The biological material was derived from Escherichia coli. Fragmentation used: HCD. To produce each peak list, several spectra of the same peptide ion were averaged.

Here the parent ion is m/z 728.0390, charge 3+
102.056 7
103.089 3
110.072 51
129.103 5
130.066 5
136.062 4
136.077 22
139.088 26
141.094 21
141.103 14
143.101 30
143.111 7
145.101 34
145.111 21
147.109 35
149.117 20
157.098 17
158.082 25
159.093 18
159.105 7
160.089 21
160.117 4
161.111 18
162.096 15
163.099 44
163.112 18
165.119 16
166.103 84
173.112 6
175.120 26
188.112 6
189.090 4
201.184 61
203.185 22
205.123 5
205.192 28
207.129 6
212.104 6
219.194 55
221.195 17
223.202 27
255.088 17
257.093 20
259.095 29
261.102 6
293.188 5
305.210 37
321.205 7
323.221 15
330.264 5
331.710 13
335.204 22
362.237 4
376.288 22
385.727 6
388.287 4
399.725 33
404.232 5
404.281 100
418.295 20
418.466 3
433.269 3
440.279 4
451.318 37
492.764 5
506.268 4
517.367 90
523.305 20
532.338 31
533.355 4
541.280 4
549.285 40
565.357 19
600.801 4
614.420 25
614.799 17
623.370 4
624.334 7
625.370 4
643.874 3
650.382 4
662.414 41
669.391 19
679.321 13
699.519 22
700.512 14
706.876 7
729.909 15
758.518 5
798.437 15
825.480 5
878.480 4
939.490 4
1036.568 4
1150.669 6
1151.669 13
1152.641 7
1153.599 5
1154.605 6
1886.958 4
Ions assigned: imm. E 102.056, imm. H 110.072, imm. Y 136.077, imm. W 159.093, cleaved tag 305.210, y3 2+ 331.710, b3 2+ 335.204, b4 2+ 399.725, b1 418.295, y1 451.318, b5 2+ 492.764, b2 532.338, b6-H2O 2+ 541.280, y2 565.357, b7 2+ 614.799, y3 662.414, b3 669.391, b8 2+ 679.321, b4 798.437, y4 825.480
Plausible peptides:
#1 (itraq8)-LNHEWDEEYPNK(itraq8), confident
Formula: C84[13C]14H144N24[15N]2O30
Calculated monoisotopic mass: 2181.0952 Da
Matched intensity: 24%
Bond coverage: 10 of 11
Protein match: 2-oxoglutarate dehydrogenase E1 component (sucA, P0AFG3)
Protein's organism: Escherichia coli